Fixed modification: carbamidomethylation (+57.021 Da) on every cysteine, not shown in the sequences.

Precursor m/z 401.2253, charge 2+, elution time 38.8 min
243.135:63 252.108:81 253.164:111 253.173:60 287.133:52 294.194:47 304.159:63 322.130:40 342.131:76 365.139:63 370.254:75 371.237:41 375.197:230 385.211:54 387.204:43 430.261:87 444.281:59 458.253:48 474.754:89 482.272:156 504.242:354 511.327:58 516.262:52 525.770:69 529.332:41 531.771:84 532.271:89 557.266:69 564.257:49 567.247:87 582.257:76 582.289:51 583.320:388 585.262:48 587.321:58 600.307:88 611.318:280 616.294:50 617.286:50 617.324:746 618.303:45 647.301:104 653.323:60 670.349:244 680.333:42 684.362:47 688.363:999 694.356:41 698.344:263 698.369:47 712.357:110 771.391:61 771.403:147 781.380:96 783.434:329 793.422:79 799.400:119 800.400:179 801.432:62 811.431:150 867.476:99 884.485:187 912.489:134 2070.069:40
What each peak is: 287.133 (y2-17) | 304.159 (y2) | 375.197 (y3) | 504.242 (y4) | 600.307 (y5-17) | 617.324 (y5) | 670.349 (y6-18) | 688.363 (y6)
Proposed peptides:
* IALEAER (prob. 99%)
Modifications: none; Chemical formula: C34H60N10O12; Calculated monoisotopic mass: 800.4392 Da; Backbone bonds with an ion: 5 of 6; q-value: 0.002; Protein: Vacuolar protein sorting-associated protein 1 (vps1, Q9URZ5); Taxon: Schizosaccharomyces pombe; Neutral mass: 800.436 Da; Order not shown by the fragments: E6-R7

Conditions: The sample comes from Schizosaccharomyces pombe 927. Sample details: material: mitochondria; extract: anti-cMyc immunoprecipitate. Protein digestion was performed with trypsin. The instrument used was timsTOF Pro.